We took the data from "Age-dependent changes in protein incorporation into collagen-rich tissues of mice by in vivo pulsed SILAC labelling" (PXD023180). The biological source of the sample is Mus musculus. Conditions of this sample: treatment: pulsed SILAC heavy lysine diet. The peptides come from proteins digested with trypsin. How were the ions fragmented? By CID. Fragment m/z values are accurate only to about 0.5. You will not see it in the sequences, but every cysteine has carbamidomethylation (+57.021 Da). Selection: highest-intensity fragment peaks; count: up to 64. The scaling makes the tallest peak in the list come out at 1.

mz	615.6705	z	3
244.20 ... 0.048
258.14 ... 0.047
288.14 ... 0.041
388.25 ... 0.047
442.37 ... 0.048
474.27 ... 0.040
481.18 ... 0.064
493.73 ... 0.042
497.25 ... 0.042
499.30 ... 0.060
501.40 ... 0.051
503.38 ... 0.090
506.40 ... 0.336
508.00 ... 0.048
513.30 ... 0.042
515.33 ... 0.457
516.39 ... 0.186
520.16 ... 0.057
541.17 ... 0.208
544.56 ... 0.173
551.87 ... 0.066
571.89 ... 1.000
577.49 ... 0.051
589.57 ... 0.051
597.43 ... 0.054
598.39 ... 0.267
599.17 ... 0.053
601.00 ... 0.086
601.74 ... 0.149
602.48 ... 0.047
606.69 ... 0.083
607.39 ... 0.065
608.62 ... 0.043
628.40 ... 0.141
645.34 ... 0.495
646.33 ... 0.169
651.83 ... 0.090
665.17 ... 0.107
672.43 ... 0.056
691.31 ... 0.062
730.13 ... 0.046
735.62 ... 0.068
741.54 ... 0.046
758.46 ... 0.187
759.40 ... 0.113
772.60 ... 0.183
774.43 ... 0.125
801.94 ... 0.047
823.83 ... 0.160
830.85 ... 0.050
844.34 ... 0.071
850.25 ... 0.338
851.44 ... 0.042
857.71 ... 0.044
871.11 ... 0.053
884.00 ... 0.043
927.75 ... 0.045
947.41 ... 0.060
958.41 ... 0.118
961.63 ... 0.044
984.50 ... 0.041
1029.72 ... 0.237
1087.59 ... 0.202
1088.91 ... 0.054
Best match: SISNKELSDLIEQLQK
Reliability: 99%
PTMs: none; Molecular formula: C79H137N21O29; Calculated mass: 1843.9891 Da; Precursor error: +0.3 ppm; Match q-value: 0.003; Source protein: Periplakin (Ppl, Q9R269); Residues: 21-36; Organism: Mus musculus; Precursor neutral mass: 1843.990 Da; Order taken from the database: S1-S3, N4-S8, D9-L10, L14-Q15
Matched peaks: y5 645.34 | b15++ 850.25 | b10 1087.59 | y6 758.46 | b10++ 544.56 | y5 M+1 646.33 | y5-NH3 628.40 | y6 M+1 759.40 | b12++ 665.17 | b11++ 601.00 | y4-NH3 499.30 | y3 388.25 | y2-NH3 258.14 | y8++ 493.73 | b5-NH3 513.30 | b3 288.14